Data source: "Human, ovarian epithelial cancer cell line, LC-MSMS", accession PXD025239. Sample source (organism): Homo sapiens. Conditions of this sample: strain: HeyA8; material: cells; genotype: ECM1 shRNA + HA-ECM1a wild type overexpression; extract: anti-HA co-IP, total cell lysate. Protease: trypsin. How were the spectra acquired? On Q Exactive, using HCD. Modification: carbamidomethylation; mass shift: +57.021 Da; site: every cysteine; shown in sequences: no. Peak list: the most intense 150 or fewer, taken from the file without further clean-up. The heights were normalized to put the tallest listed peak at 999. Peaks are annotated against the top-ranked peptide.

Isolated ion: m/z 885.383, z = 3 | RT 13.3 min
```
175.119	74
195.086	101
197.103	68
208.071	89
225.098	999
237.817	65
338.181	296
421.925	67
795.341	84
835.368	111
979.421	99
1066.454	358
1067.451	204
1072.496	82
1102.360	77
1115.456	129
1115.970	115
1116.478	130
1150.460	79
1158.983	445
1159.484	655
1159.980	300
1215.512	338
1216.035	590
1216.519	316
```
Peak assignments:
- 225.098: b2
- 1159.484: y21++ M+1
- 1158.983: y21++
- 1066.454: y10
- 1215.512: y22++
- 1159.980: y21++ M+2
- 338.181: b3
- 1067.451: y10 M+1
- 1115.456: y20++
- 835.368: y7
- 979.421: y9
- 1150.460: y21-NH3++
- 175.119: y1
- 197.103: a2
Sequences that fit:
1. SHISPSRESGEEYESGSGSNSWER: 0.90
Modified residues: none; Molecular formula: C108H160N34O45; Theoretical neutral mass: 2653.1277 Da; Share of listed intensity explained: 71%; Bond coverage: 7 of 23; Species: Homo sapiens; Observed mass: 2653.127 Da